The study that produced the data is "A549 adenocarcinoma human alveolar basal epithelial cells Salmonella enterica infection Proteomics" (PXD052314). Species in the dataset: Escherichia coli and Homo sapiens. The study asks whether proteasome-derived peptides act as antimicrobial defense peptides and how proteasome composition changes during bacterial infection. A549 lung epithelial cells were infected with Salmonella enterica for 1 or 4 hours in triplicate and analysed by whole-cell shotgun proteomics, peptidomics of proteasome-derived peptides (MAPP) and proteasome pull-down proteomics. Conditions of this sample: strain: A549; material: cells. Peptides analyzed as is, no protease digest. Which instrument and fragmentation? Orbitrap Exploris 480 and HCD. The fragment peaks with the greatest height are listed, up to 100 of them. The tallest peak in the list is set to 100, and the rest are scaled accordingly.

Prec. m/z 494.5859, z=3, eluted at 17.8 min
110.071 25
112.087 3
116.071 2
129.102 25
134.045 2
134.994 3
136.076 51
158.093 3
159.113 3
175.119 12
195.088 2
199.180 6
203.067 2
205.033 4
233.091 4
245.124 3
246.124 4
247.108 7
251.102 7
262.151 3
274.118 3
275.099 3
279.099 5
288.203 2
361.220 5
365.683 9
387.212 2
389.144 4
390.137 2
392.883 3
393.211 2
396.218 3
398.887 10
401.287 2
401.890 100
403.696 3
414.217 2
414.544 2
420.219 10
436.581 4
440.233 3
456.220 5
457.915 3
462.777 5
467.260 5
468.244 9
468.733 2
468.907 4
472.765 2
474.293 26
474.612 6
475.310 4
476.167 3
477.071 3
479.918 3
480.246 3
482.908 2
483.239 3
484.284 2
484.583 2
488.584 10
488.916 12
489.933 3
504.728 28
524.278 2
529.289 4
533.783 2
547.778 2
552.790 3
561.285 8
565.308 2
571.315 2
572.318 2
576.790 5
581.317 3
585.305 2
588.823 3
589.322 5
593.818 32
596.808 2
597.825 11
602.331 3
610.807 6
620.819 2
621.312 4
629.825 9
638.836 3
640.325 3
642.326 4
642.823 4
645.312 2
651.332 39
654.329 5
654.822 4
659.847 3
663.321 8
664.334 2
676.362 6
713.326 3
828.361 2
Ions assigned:
175.119: y1
262.151: y2
361.220: y3
589.322: y5
676.362: y6
467.260: y8++
602.331: y11++
401.890: y11+++
659.847: y12++
440.233: y12+++
279.099: b2
403.696: b7++
504.728: b9++
610.807: b11++
654.329: b12++
158.093: y1-NH3
245.124: y2-NH3
571.315: y5-H2O
565.308: y10-NH3++
593.818: y11-NH3++
651.332: y12-NH3++
645.312: b12-H2O++
251.102: a2
488.584: prec-H2O+++
488.916: prec-NH3+++
112.087: R-NH3 immonium
136.076: Y immonium
Peptide: YDGGRTRSDIVSR (very strong, 99%)
Molecular formula: C60H100N22O22
Theoretical neutral mass: 1480.7383 Da
Mass error: -1.6 ppm
Bonds covered: 9 of 12
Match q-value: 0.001
Source protein: Protein disulfide-isomerase A6 (PDIA6, Q15084)